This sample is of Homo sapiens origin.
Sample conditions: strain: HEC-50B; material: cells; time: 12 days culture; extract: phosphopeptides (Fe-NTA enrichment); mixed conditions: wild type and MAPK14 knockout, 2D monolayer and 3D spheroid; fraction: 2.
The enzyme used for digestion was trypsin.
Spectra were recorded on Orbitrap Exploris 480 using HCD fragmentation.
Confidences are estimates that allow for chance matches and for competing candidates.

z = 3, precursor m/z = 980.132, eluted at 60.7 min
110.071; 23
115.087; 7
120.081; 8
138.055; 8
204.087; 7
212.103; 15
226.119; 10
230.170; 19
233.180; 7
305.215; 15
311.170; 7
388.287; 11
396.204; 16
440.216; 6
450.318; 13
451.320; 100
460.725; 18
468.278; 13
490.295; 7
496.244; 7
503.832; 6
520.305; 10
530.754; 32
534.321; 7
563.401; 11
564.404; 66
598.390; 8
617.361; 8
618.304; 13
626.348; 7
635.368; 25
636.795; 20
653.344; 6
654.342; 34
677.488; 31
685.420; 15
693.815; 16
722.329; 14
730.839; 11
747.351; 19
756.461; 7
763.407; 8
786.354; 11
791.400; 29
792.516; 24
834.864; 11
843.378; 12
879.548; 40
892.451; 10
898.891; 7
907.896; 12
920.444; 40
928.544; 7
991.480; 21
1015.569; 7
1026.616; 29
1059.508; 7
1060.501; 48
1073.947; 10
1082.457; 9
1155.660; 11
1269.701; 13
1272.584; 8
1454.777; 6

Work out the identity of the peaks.
y1 451.320
y2 564.404
y3 677.488
y4 792.516
y5 879.548
y6 1026.616
y7 1155.660
y8 1269.701
y10 1454.777
b1 468.278
b3 654.342
b4 791.400
b4^2 396.204
b5 920.444
b5^2 460.725
b6 991.480
b6^2 496.244
b16^2 1073.947
b7-H3PO4 1060.501
b7-H3PO4^2 530.754
b9-H3PO4 1272.584
b9-H3PO4^2 636.795
b10-H3PO4^2 693.815
b11-H3PO4^2 722.329
b12-H3PO4^2 786.354
b13-H3PO4^2 843.378
b14-H3PO4^2 907.896
b17-H3PO4^2 1082.457
a3 626.348
a4 763.407
a5 892.451
H immonium 110.071
F immonium 120.081
whole tag 305.215

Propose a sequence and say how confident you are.
* (+304.21)-YGEHEAS(+79.97)PDNGQNEFSDIIK(+304.21): 0.99

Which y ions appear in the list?
y1, y2, y3, y4, y5, y6, y7, y8 and y10.

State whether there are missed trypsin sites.
Zero.